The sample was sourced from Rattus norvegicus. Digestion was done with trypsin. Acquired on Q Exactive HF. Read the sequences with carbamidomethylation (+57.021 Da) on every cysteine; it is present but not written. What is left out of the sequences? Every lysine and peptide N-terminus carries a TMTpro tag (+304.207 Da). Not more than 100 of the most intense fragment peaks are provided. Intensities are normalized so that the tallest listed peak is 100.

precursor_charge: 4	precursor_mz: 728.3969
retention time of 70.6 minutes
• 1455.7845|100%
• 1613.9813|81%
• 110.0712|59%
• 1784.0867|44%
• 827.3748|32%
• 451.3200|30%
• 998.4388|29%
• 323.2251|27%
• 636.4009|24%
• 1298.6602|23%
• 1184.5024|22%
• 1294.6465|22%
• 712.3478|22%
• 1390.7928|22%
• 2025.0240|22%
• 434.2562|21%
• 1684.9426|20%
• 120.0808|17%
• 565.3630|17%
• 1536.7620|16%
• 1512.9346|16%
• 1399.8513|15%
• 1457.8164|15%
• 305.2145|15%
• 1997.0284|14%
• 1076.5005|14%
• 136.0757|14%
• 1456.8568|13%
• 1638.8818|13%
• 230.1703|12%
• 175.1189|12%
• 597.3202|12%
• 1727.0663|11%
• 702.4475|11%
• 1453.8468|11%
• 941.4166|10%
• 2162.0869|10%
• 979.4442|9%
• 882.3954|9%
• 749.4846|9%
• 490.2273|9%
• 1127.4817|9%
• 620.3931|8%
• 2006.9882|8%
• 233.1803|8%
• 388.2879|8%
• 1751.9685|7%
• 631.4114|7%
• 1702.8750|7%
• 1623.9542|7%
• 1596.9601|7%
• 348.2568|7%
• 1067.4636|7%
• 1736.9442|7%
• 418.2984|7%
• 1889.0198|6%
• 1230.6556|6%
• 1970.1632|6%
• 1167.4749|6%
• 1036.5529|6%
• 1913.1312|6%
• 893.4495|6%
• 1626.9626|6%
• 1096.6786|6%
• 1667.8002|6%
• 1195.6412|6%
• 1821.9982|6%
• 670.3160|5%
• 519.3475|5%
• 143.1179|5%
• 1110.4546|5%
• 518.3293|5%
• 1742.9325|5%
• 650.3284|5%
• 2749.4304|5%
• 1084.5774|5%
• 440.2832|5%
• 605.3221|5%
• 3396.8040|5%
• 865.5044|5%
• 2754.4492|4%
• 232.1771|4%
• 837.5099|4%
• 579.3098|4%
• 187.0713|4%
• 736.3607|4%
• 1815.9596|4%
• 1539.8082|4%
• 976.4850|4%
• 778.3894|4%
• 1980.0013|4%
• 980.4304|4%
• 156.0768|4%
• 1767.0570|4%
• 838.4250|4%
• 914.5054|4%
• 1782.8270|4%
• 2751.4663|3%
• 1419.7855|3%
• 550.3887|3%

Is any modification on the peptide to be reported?
No, there is none to report.

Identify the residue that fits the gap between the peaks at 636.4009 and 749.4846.
A residue mass of 113.0841, that of leucine or isoleucine (L/I), matches the observed gap of 113.0837.

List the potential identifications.
EYDDNGEGITIFRPLHLANK
Assignment confidence: 99%
Could also be: none

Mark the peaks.
imm(H) = 110.07 | imm(F) = 120.08 | imm(Y) = 136.08 | internal-GE = 187.07 | whole tag = 305.21 | b1 = 434.26 | y1 = 451.32 | y2 = 565.36 | b2-H2O = 579.31 | b2 = 597.32 | y3 = 636.40 | b3 = 712.35 | y4 = 749.48 | b4 = 827.37 | b5 = 941.42 | b6-H2O = 980.43 | b6 = 998.44 | y7 = 1096.68 | b7-NH3 = 1110.45 | b7 = 1127.48 | b8-NH3 = 1167.47 | b8 = 1184.50 | y19-NH3^2 = 1230.66 | y9 = 1399.85 | p^2 = 1455.78 | y10 = 1512.93 | y11-NH3 = 1596.96 | y11 = 1613.98 | y12 = 1727.07 | y13-NH3 = 1767.06 | y13 = 1784.09 | y14 = 1913.13 | y15 = 1970.16 | a15 = 1997.03 | b15 = 2025.02 | b16 = 2162.09

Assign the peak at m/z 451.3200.
At m/z 451.3200: y1, corresponding to the last residue (K), charge 1+.

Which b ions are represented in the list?
b1, b2, b3, b4, b5, b6, b7, b8, b15 and b16.